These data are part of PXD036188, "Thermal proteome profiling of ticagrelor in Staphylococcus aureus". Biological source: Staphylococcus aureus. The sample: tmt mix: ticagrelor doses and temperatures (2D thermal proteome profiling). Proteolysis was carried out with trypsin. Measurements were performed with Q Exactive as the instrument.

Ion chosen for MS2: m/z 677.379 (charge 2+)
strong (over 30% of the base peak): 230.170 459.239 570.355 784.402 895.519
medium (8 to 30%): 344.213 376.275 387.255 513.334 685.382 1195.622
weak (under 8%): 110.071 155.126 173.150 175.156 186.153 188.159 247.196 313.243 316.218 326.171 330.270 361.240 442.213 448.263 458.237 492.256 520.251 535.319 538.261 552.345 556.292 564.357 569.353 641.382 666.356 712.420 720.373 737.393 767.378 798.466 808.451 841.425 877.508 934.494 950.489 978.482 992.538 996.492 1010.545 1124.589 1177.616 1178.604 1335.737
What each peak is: 376.28 (y1+); 513.33 (y2+); 570.36 (y3+); 685.38 (y4+); 798.47 (y5+); 895.52 (y6+); 448.26 (y6++); 1010.55 (y7+); 344.21 (b1+); 459.24 (b2+); 556.29 (b3+); 784.40 (b5+); 841.43 (b6+); 978.48 (b7+); 552.35 (y3-H2O+); 877.51 (y6-H2O+); 992.54 (y7-H2O+); 442.21 (b2-NH3+); 767.38 (b5-NH3+); 316.22 (a1+); 950.49 (a7+); 326.17 (int. DPL); 520.25 (int. PLDGH); 110.07 (imm. H); 230.17 (whole tag)
What it could be:
1. [TMT6plex]-NDPLDGHK[TMT6plex]	secure, 99%
PTMs: a TMT 6/10/11-plex tag on the N-terminus and a TMT 6/10/11-plex tag on K8
Monoisotopic mass: 1352.7454 Da
Bond coverage: 7 of 7
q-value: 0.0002
Observed mass: 1352.743 Da
Residues the ladder does not order: none